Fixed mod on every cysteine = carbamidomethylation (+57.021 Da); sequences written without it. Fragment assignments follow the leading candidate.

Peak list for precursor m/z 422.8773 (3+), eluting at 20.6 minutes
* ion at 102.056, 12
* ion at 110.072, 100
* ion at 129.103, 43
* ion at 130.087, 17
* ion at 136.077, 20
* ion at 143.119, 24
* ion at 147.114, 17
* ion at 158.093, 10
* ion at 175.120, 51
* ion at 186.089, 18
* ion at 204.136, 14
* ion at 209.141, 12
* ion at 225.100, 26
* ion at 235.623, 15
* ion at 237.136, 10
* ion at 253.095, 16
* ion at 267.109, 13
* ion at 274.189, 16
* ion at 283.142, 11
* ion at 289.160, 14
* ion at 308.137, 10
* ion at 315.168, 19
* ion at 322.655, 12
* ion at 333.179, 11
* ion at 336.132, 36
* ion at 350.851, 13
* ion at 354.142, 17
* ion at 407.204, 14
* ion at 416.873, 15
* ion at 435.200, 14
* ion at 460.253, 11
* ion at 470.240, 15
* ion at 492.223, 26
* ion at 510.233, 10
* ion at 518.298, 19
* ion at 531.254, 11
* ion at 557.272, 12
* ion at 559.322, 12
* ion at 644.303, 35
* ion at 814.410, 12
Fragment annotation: a1 = 102.056, imm. H = 110.072, y1-H2O = 129.103, y1-NH3 = 130.087, y1 = 147.114, y2 = 204.136, HV-CO internal = 209.141, SH internal = 225.100, y4++ = 235.623, HV internal = 237.136, HE internal = 267.109, y3-H2O = 315.168, y6++ = 322.655, y3 = 333.179, b3-H2O = 336.132, y10+++ = 350.851, b3 = 354.142, precursor-H2O+++ = 416.873, b4-H2O = 435.200, y4 = 470.240, b5-H2O = 492.223, b5 = 510.233, y5 = 557.272, y6 = 644.303, y8 = 814.410
Plausible peptides:
#1 ESHVGISSHEGK 0.99
PTMs: none
Calculated mass: 1265.6000 Da
Precursor mass error: +7.9 ppm
Intensity explained: 67%
Bonds covered: 10 of 11
Taxon: Homo sapiens
Order not shown by the fragments: E1-S2

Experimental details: Sample organism: Homo sapiens. Recorded for this sample: method: Q Exactive, LC-MS/MS. The technique used to fragment the peptides was HCD.